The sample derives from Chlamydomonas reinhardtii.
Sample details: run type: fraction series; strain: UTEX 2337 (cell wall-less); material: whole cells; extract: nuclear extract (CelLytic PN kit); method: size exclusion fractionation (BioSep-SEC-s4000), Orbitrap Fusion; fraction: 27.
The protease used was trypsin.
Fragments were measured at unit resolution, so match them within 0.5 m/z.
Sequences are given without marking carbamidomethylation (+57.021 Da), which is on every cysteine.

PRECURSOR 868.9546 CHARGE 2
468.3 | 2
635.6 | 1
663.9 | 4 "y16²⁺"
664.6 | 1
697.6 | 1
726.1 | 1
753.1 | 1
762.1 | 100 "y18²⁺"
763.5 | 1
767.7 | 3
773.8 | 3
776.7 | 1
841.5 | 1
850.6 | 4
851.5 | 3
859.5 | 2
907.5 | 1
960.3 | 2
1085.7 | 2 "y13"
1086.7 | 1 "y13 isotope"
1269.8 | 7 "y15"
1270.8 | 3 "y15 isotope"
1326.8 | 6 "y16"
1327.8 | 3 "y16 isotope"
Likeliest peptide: DVPVGPSPAAMAAAAAAAAK [60%]
Precursor neutral mass: 1735.895 Da